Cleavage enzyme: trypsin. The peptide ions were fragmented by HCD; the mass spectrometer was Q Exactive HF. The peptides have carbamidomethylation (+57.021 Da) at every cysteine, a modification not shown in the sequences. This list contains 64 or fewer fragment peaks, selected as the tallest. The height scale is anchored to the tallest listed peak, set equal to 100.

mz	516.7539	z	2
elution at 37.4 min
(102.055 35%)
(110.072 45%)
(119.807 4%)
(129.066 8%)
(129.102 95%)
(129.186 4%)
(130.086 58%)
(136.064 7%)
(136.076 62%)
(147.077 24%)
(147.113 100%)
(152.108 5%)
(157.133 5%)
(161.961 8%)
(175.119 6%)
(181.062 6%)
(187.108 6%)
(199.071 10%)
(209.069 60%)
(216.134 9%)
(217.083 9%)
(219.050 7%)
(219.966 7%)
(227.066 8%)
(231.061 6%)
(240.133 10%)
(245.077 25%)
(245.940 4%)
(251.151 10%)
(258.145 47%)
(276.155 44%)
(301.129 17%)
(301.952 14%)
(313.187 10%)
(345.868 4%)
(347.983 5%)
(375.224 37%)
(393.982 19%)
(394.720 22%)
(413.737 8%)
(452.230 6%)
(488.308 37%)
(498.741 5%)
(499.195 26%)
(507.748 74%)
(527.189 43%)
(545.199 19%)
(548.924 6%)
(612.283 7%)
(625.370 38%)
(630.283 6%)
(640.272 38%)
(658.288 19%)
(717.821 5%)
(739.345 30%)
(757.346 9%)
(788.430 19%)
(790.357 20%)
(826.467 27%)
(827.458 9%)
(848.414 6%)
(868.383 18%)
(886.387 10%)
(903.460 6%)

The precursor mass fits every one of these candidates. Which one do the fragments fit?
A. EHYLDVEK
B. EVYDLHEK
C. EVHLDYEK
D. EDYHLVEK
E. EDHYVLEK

D (EDYHLVEK). How many b and y ions does each candidate match? 8 for A, 6 for B, 7 for C, 15 for D and 11 for E.

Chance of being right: 99%
Peak assignments:
102.055 a1
110.072 H immonium
129.102 y1-H2O
130.086 y1-NH3
136.076 Y immonium
147.113 y1
217.083 a2
227.066 b2-H2O
245.077 b2
251.151 internal HL
258.145 y2-H2O
276.155 y2
301.129 internal YH
313.187 y5^2+
375.224 y3
394.720 y6^2+
452.230 y7^2+
488.308 y4
507.748 p-H2O^2+
527.189 b4-H2O
545.199 b4
625.370 y5
640.272 b5-H2O
658.288 b5
739.345 b6-H2O
757.346 b6
788.430 y6
868.383 b7-H2O
886.387 b7
903.460 y7